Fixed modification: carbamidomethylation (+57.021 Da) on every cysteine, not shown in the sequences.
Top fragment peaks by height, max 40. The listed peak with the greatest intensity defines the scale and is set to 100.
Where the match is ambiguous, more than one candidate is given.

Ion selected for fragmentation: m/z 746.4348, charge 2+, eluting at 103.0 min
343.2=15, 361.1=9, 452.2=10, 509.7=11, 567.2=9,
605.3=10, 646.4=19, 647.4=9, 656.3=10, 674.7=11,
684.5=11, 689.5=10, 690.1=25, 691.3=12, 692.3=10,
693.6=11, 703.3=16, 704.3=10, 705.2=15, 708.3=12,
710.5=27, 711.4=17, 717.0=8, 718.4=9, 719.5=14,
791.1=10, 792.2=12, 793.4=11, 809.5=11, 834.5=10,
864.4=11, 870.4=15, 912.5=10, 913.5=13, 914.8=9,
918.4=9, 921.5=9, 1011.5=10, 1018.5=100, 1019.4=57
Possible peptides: {"LSCLPAFK[+8.0142]DLIAK[+8.0142]": "99%"}
Elemental formula: C56[13C]12H114N12[15N]4O18S | Calculated monoisotopic mass: 1490.8502 Da | Cleavages seen: 8 of 12 | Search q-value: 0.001 | Organism: Homo sapiens | Measured neutral mass: 1490.855 Da
Identified fragments: 343.2 b3-H2O, 361.1 b3, 452.2 y4, 567.2 y5, 646.4 y11^2, 690.1 y12^2, 703.3 y6, 921.5 y8, 1018.5 y9, 1019.4 y9 13C

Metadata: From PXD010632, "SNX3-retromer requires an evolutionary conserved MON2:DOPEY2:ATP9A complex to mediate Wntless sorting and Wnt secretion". Material from Homo sapiens was analysed. Recorded for this sample: strain: RPE-1; material: cell lysate; extract: GFP nanotrap immunoprecipitation; silac channels: GFP (light), GFP-SNX3 (medium), GFP-SNX12 (heavy). Digestion protease: trypsin. Acquired on LTQ Orbitrap Velos with CID. Fragment tolerance: 0.5 m/z.